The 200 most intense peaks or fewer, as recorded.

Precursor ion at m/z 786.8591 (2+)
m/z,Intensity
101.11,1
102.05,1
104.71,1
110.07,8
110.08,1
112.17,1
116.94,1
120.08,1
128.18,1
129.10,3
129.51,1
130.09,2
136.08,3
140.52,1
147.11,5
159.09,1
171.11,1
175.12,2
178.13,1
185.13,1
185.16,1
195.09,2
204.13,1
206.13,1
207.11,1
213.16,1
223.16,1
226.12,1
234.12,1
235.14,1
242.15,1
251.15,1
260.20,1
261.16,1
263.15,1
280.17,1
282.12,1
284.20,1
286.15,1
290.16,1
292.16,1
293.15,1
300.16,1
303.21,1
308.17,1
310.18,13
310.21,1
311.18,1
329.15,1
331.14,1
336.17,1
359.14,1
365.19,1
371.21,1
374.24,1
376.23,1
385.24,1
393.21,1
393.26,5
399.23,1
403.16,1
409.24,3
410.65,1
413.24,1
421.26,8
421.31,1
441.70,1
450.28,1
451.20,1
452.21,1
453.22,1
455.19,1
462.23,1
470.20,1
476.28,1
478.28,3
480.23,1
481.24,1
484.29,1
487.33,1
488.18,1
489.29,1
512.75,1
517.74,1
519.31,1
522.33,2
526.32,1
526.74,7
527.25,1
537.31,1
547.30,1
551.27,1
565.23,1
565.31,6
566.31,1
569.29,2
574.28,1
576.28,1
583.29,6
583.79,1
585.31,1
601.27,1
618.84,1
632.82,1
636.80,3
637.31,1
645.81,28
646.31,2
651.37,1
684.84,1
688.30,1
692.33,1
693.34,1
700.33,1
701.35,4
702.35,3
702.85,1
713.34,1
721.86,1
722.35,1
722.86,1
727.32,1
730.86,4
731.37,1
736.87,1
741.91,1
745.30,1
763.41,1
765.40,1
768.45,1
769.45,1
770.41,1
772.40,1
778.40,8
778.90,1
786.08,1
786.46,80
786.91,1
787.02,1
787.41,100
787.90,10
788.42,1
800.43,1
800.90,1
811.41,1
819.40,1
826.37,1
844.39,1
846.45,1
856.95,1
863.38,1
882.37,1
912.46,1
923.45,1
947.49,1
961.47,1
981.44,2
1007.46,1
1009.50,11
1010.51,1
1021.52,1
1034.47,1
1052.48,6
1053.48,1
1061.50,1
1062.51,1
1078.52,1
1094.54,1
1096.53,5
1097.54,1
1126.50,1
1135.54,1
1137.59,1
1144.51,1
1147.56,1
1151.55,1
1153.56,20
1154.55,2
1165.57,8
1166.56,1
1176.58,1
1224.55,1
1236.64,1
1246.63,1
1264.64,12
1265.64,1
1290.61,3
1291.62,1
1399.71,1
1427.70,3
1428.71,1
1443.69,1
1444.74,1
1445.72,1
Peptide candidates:
- FSNYNQSQDWVGK, probability 0.90
Modified residues: none; Formula: C70H97N19O23; Precursor error: +2.0 ppm; Intensity explained: 4%; Backbone bonds with an ion: 7 of 12; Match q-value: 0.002; Neutral mass: 1571.704 Da; Residues whose order the peaks leave open: F1-N3, N5-Q6, S7-D9
Marked peaks:
  101.11 immonium K
  120.08 immonium F
  129.10 y1-H2O
  130.09 y1-NH3
  136.08 immonium Y
  147.11 y1
  159.09 immonium W
  204.13 y2
  207.11 a2
  303.21 y3
  331.14 b3-H2O
  489.29 y4
  819.40 y7
  1061.50 y9
  1224.55 y10
Apparently also in the isolation window: LGIHGSPTC(cam)ELVYK (2+, m/z 787.40): b2 171.11, b3 284.20, y2 310.18, y3 409.24, b4 421.26, b5 478.28, y4 522.33, b6 565.31, b8 763.41, y6 811.41, y8 1009.50, b10 1052.48, y9 1096.53, y10 1153.56, b11 1165.57, b12 1264.64, y11 1290.61, b13 1427.70

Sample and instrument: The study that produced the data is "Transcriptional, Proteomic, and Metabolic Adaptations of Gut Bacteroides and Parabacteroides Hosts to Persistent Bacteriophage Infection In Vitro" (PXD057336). Digested with trypsin. Spectra from Orbitrap Exploris 480, fragmentation method HCD.